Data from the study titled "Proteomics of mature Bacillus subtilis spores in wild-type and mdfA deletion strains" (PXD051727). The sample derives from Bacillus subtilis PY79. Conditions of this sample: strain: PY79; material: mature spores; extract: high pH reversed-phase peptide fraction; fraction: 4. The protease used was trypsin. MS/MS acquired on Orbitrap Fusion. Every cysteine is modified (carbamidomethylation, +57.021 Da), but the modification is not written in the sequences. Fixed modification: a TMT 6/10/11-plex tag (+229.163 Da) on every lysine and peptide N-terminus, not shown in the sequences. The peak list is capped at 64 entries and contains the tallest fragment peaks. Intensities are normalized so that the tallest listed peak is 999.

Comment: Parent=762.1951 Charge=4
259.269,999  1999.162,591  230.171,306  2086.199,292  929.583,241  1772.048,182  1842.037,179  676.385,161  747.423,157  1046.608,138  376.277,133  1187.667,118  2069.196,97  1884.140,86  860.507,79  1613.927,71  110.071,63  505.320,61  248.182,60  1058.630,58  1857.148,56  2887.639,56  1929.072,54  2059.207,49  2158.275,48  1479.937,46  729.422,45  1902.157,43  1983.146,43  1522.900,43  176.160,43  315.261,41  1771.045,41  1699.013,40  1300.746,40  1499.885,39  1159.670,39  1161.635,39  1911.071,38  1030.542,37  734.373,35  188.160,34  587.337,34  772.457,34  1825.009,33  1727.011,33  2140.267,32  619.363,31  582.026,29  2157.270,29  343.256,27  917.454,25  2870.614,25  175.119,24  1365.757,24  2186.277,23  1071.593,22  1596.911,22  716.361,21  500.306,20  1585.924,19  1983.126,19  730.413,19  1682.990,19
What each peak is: 230.17: intact tag; 315.26: a1+; 343.26: b1+; 376.28: y1+; 505.32: y2+; 587.34: int. KND; 619.36: y3+; 676.39: y4+; 729.42: b13+++; 747.42: y5+; 860.51: y6+; 929.58: b4+; 1046.61: y8+; 1058.63: b5+; 1159.67: a6+; 1161.64: y9+; 1187.67: b6+; 1300.75: b7+; 1772.05: b9+; 1983.15: b11-NH3+; 2069.20: b12-H2O+; 2158.28: a13+; 2186.28: b13+
Proposed sequence: IKNDEELKNLN(deam)SVLAGNEK (prob. 0.95)
Elemental formula: C122[13C]16H233N29[15N]4O42 | Calculated monoisotopic mass: 3044.7529 Da | Intensity explained: 38% | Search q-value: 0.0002 | Organism: Bacillus subtilis | Neutral mass: 3044.751 Da